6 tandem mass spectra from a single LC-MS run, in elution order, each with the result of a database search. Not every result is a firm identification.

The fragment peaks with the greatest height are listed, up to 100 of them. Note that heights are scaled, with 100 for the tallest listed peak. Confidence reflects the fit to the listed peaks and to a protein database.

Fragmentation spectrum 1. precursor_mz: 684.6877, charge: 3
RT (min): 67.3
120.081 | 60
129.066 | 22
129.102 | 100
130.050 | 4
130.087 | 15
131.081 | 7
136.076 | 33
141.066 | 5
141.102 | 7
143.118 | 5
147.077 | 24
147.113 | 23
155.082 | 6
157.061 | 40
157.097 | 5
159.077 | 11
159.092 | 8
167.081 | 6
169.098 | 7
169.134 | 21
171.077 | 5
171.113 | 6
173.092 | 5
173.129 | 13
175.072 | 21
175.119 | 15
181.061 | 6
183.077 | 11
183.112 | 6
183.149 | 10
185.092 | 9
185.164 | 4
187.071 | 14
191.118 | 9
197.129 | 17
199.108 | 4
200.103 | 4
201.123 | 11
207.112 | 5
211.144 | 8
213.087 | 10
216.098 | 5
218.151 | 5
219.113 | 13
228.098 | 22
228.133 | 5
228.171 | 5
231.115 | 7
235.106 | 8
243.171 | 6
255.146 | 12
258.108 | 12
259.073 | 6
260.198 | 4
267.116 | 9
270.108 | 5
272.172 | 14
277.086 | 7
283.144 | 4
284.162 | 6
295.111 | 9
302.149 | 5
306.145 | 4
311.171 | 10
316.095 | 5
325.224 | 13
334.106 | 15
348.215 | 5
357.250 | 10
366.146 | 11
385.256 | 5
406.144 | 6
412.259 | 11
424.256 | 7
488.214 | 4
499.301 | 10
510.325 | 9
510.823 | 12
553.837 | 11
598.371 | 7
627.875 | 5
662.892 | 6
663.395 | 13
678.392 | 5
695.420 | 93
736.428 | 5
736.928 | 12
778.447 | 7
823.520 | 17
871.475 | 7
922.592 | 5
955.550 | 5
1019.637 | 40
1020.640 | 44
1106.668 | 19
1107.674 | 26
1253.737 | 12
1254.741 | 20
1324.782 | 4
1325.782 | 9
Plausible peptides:
#1 SSAGEM[Oxidation]FAFSPVKPVNLPR with an M+2 precursor [99%]
Elemental formula: C92H144N24O27S | Bonds covered: 14 of 18 | Precursor neutral mass: 2051.041 Da (M+2 peak) | Residues whose order the peaks leave open: A3-M6
Ions assigned:
m/z 120.081: Imm-F
m/z 147.077: a2
m/z 157.061: b2-H2O
m/z 175.072: b2
m/z 175.119: y1
m/z 216.098: internal SAG
m/z 228.098: b3-H2O
m/z 255.146: y2-NH3
m/z 258.108: internal AGE
m/z 272.172: y2
m/z 284.162: internal SPV
m/z 306.145: internal AFS
m/z 311.171: internal PVN
m/z 316.095: internal GEM[Oxidation]-H2O
m/z 325.224: internal PVK
m/z 334.106: internal GEM[Oxidation]
m/z 348.215: y6(2+)
m/z 366.146: internal M[Oxidation]FA
m/z 385.256: y3
m/z 412.259: y7(2+)
m/z 424.256: internal PVNL
m/z 499.301: y4
m/z 510.325: y9(2+)
m/z 510.823: y9(2+)+i
m/z 553.837: y10(2+)
m/z 598.371: y5
m/z 662.892: y12(2+)
m/z 663.395: y12(2+)+i
m/z 678.392: y6-NH3
m/z 695.420: y6
m/z 736.428: y13(2+)
m/z 736.928: y13(2+)+i
m/z 823.520: y7
m/z 922.592: y8
m/z 1019.637: y9
m/z 1020.640: y9+i
m/z 1106.668: y10
m/z 1107.674: y10+i
m/z 1253.737: y11
m/z 1254.741: y11+i
m/z 1324.782: y12
m/z 1325.782: y12+i

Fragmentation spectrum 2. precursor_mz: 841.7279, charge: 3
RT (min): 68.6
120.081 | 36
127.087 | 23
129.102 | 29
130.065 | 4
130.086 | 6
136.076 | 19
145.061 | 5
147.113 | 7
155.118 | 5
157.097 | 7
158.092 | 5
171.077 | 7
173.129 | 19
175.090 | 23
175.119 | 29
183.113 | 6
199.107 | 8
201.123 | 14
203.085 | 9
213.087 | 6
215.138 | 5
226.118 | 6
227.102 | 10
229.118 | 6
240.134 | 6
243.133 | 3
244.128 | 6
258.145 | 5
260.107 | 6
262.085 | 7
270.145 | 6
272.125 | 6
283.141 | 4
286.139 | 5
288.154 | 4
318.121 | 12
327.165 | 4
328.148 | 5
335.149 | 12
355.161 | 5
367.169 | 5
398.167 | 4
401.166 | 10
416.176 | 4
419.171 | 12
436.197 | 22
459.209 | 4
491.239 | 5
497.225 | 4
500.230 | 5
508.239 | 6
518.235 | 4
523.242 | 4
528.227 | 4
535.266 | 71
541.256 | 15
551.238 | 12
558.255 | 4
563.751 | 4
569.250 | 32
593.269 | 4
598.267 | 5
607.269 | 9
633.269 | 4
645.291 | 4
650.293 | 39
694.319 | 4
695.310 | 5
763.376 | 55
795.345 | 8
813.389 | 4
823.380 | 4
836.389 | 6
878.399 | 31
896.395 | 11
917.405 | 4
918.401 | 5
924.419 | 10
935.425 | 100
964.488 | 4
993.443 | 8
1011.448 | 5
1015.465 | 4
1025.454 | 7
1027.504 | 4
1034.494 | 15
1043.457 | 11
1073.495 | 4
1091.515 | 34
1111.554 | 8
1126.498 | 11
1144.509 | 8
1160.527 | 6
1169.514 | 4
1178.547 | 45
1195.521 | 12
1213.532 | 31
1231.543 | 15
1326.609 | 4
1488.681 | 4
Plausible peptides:
#1 AMGATHPETFTSISGVGDLDVTC[Carbamidomethyl]R with an M+1 precursor [99%]
Elemental formula: C105H168N30O38S2 | Bonds covered: 19 of 23 | Precursor neutral mass: 2522.162 Da (M+1 peak) | Residues whose order the peaks leave open: A1-M2, A4-H6, P7-E8
Ions assigned:
m/z 120.081: Imm-F
m/z 129.102: internal GV-CO
m/z 145.061: internal SG
m/z 157.097: internal GV
m/z 158.092: y1-NH3
m/z 173.129: internal SI-CO
m/z 175.090: a2
m/z 175.119: y1
m/z 183.113: internal SI-H2O
m/z 199.107: internal PE-CO
m/z 201.123: internal SI
m/z 203.085: b2
m/z 226.118: internal SGV-H2O
m/z 227.102: internal PE
m/z 229.118: internal DL
m/z 240.134: internal ISG-H2O
m/z 244.128: internal SGV
m/z 258.145: internal ISG
m/z 260.107: b3
m/z 262.085: internal TC[Carbamidomethyl]
m/z 270.145: internal SIS-H2O
m/z 272.125: internal VGD
m/z 286.139: internal GDL
m/z 288.154: internal SIS
m/z 318.121: y2-NH3
m/z 328.148: internal PET
m/z 335.149: y2
m/z 401.166: internal GDLD
m/z 419.171: y3-NH3
m/z 436.197: y3
m/z 459.209: y8-H2O(2+)
m/z 518.235: y4-NH3
m/z 535.266: y4
m/z 541.256: a6
m/z 551.238: b6-H2O
m/z 563.751: b11-H2O(2+)
m/z 569.250: b6
m/z 607.269: b12-H2O(2+)
m/z 633.269: y5-NH3
m/z 650.293: y5
m/z 763.376: y6
m/z 795.345: b8
m/z 878.399: y7
m/z 896.395: b9
m/z 918.401: y8-NH3
m/z 935.425: y8
m/z 1015.465: a10
m/z 1025.454: b10-H2O
m/z 1034.494: y9
m/z 1043.457: b10
m/z 1073.495: y10-H2O
m/z 1091.515: y10
m/z 1126.498: b11-H2O
m/z 1144.509: b11
m/z 1178.547: y11
m/z 1213.532: b12-H2O
m/z 1231.543: b12
m/z 1326.609: b13-H2O
m/z 1488.681: b15

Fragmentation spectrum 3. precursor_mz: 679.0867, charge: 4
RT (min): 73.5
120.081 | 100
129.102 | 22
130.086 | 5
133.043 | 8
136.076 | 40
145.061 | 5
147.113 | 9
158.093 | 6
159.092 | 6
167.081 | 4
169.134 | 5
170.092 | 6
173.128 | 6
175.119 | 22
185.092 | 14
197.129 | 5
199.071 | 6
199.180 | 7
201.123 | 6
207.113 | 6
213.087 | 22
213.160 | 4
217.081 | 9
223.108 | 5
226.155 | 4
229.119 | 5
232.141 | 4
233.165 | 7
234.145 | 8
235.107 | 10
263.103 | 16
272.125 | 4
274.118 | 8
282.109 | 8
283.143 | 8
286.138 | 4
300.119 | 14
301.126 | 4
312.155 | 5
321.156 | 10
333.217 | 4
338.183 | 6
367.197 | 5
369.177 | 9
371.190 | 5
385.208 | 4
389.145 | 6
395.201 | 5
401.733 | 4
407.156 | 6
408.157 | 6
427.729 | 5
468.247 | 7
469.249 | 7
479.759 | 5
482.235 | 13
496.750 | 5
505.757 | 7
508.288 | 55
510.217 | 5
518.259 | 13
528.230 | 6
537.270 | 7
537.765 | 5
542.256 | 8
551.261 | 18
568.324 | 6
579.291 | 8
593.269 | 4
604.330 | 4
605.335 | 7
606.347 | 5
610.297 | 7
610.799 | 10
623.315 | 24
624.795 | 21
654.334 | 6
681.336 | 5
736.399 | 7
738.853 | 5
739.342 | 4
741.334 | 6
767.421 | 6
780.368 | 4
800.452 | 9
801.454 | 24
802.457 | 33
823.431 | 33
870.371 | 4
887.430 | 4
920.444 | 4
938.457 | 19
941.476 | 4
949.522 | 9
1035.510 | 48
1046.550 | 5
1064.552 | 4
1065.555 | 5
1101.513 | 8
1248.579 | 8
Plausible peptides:
#1 KPYHQLSSC[Carbamidomethyl]FIDTVPDSLDGIYR with an M+2 precursor [99%]
Elemental formula: C121H183N31O38S | Bonds covered: 17 of 22 | Precursor neutral mass: 2712.318 Da (M+2 peak) | Residues whose order the peaks leave open: K1-P2, Y3-Q5, T13-V14, G20-I21
Ions assigned:
m/z 120.081: Imm-F
m/z 133.043: Imm-C(cam)
m/z 136.076: Imm-Y
m/z 158.093: y1-NH3
m/z 169.134: internal VP-CO
m/z 173.128: internal LS-CO
m/z 175.119: y1
m/z 185.092: internal PD-CO
m/z 197.129: internal VP
m/z 199.071: internal DT-H2O
m/z 201.123: internal LS
m/z 213.087: internal PD
m/z 217.081: internal DT
m/z 226.155: b2
m/z 229.119: internal ID
m/z 282.109: internal PDS-H2O
m/z 286.138: internal LDG
m/z 300.119: internal PDS
m/z 312.155: internal VPD
m/z 321.156: y2-NH3
m/z 338.183: y2
m/z 427.729: b7(2+)
m/z 508.288: y4
m/z 518.259: y9(2+)
m/z 528.230: internal PDSLD
m/z 542.256: b9-H2O(2+)
m/z 551.261: b9(2+)
m/z 623.315: y5
m/z 624.795: b10(2+)
m/z 654.334: b5
m/z 681.336: b11(2+)
m/z 736.399: y6
m/z 738.853: b12(2+)
m/z 767.421: b6
m/z 780.368: b13-H2O(2+)
m/z 823.431: y7
m/z 887.430: b15(2+)
m/z 920.444: y8-H2O
m/z 938.457: y8
m/z 941.476: b8
m/z 1035.510: y9
m/z 1101.513: b9
m/z 1248.579: b10

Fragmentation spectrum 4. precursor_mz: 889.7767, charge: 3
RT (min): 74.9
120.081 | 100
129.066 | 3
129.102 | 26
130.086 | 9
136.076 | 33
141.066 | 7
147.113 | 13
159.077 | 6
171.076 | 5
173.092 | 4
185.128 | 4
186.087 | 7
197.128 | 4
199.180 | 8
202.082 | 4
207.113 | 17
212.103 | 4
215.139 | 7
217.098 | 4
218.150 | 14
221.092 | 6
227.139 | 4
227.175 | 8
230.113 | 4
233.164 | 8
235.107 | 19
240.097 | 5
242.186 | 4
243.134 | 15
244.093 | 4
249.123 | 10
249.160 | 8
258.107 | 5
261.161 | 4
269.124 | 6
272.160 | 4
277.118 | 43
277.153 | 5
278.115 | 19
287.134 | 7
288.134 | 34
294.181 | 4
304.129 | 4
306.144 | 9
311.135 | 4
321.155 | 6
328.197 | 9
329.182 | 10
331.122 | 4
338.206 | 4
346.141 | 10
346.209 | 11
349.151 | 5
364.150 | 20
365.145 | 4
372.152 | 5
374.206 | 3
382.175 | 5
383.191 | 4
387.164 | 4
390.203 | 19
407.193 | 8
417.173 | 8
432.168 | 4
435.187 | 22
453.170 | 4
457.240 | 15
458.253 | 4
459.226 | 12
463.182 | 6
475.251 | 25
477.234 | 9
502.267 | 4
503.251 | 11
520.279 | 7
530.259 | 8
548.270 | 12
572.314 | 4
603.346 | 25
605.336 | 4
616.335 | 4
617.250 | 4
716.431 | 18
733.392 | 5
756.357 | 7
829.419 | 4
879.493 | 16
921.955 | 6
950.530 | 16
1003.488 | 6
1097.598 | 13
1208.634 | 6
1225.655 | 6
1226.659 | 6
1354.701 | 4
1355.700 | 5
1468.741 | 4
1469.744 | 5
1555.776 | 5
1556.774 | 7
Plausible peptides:
#1 ASFELLYGGATSN[Deamidated]EQFAYLKEQAK with an M+1 precursor [55%]
#2 ASFELLYGGATSNEQFAYLKEQAK with an M+2 precursor [35%]
Either deamidation, or the instrument picked a heavier isotope.
Precursor neutral mass: 2666.308 Da (M+1 peak)
Ions assigned, assuming the first:
m/z 120.081: Imm-F
m/z 129.066: internal GA
m/z 129.102: y1-H2O
m/z 130.086: y1-NH3
m/z 136.076: Imm-Y
m/z 141.066: b2-H2O
m/z 147.113: y1
m/z 159.077: b2
m/z 173.092: internal AT
m/z 186.087: internal GGA
m/z 199.180: internal LL-CO
m/z 207.113: internal SF-CO
m/z 212.103: internal GAT-H2O
m/z 215.139: internal EL-CO
m/z 217.098: internal SF-H2O
m/z 218.150: y2
m/z 221.092: internal YG
m/z 227.175: internal LL
m/z 230.113: internal GAT
m/z 235.107: internal SF
m/z 240.097: internal EQ-H2O
m/z 242.186: internal LK
m/z 243.134: internal EL
m/z 249.123: internal FE-CO
m/z 249.160: internal LY-CO
m/z 258.107: internal EQ
m/z 277.118: internal FE
m/z 277.153: internal LY
m/z 278.115: internal YGG
m/z 287.134: internal GGAT
m/z 288.134: b3-H2O
m/z 306.144: b3
m/z 328.197: y3-H2O
m/z 329.182: y3-NH3
m/z 346.141: internal SFE-H2O
m/z 346.209: y3
m/z 349.151: internal YGGA
m/z 364.150: internal SFE
m/z 382.175: internal FAY
m/z 390.203: internal FEL
m/z 407.193: a4
m/z 417.173: b4-H2O
m/z 435.187: b4
m/z 457.240: y4-H2O
m/z 475.251: y4
m/z 477.234: internal SFEL
m/z 520.279: a5
m/z 530.259: b5-H2O
m/z 548.270: b5
m/z 603.346: y5
m/z 716.431: y6
m/z 879.493: y7
m/z 921.955: y17(2+)
m/z 950.530: y8
m/z 1097.598: y9
m/z 1208.634: y10-NH3
m/z 1225.655: y10
m/z 1226.659: y10+i
m/z 1354.701: y11
m/z 1355.700: y11+i

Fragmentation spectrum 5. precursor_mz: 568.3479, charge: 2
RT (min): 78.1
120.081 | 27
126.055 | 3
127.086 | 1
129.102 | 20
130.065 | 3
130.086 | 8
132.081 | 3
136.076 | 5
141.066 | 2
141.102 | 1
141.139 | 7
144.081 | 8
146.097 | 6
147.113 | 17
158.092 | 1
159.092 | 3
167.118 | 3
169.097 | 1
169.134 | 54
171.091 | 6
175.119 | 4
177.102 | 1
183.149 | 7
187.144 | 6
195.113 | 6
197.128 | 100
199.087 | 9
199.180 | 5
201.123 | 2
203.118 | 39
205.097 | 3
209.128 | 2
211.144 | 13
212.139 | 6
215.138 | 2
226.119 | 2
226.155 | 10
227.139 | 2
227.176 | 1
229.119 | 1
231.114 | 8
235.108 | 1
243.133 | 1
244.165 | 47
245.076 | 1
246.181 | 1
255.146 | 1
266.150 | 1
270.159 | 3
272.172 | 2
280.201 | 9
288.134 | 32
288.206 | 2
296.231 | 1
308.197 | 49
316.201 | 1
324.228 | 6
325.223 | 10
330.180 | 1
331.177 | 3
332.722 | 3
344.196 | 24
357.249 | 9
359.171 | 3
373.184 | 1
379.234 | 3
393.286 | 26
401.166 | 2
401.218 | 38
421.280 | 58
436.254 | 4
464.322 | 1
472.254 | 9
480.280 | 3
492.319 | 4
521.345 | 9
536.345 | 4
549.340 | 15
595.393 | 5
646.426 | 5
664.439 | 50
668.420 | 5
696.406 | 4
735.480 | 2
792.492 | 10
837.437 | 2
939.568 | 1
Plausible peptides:
#1 [Delta:H(2)C(2)]-LGFGAPPLLPK [90%]
Mass error: +1.0 ppm | Bonds covered: 7 of 10 | Precursor neutral mass: 1134.681 Da | Residues whose order the peaks leave open: L1-G2, P6-L8
Ions assigned:
m/z 120.081: Imm-F
m/z 129.102: y1-H2O
m/z 130.086: y1-NH3
m/z 141.102: internal AP-CO
m/z 147.113: y1
m/z 167.118: internal PP-CO
m/z 169.097: internal AP
m/z 169.134: a2
m/z 177.102: internal GF-CO
m/z 183.149: internal PL-CO
m/z 195.113: internal PP
m/z 197.128: b2
m/z 199.180: internal LL-CO
m/z 205.097: internal GF
m/z 211.144: internal PL
m/z 226.119: internal GAP
m/z 226.155: y2-H2O
m/z 227.139: y2-NH3
m/z 227.176: internal LL
m/z 244.165: y2
m/z 266.150: internal APP
m/z 308.197: internal PPL
m/z 316.201: a3
m/z 324.228: internal PLL
m/z 332.722: y6(2+)
m/z 344.196: b3
m/z 357.249: y3
m/z 373.184: internal FGAP
m/z 379.234: internal APPL
m/z 401.218: b4
m/z 421.280: internal PPLL
m/z 472.254: b5
m/z 664.439: y6
m/z 735.480: y7
m/z 792.492: y8
m/z 939.568: y9

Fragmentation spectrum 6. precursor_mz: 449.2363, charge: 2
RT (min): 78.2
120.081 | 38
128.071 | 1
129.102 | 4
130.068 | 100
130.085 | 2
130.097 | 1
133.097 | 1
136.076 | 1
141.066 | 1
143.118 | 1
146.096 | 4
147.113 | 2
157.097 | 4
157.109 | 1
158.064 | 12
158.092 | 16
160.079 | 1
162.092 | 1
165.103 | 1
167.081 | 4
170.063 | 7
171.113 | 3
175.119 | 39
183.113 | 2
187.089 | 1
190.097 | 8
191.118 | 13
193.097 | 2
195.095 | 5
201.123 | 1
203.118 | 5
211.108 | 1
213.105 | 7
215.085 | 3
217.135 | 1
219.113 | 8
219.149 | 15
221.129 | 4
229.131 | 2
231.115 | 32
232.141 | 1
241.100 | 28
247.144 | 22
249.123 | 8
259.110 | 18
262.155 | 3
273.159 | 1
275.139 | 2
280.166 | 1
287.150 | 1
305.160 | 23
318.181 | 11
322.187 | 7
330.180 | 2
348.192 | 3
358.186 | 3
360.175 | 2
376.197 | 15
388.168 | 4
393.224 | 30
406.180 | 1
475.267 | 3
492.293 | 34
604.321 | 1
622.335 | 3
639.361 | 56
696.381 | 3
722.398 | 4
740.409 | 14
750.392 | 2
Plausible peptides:
#1 [Delta:H(2)C(2)]-MTFVAFR [90%]
Mass error: +0.2 ppm | Bonds covered: 6 of 6 | Precursor neutral mass: 896.458 Da | Residues whose order the peaks leave open: none
Ions assigned:
m/z 120.081: Imm-F
m/z 130.068: a1
m/z 143.118: internal VA-CO
m/z 157.109: y1-H2O
m/z 158.064: b1
m/z 158.092: y1-NH3
m/z 171.113: internal VA
m/z 175.119: y1
m/z 191.118: internal AF-CO
m/z 219.113: internal AF
m/z 219.149: internal FV-CO
m/z 221.129: internal TF-CO
m/z 231.115: a2
m/z 241.100: b2-H2O
m/z 247.144: internal FV
m/z 249.123: internal TF
m/z 259.110: b2
m/z 305.160: y2-NH3
m/z 318.181: internal FVA
m/z 322.187: y2
m/z 330.180: internal TFV-H2O
m/z 348.192: internal TFV
m/z 376.197: y3-NH3
m/z 388.168: b3-H2O
m/z 393.224: y3
m/z 406.180: b3
m/z 475.267: y4-NH3
m/z 492.293: y4
m/z 622.335: y5-NH3
m/z 639.361: y5
m/z 722.398: y6-H2O
m/z 740.409: y6

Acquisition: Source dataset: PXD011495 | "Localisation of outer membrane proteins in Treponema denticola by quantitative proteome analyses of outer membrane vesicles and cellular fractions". The biological material was derived from Treponema denticola ATCC 35405. The sample: strain: ATCC 35405. Cleaved with trypsin. Run on Q Exactive.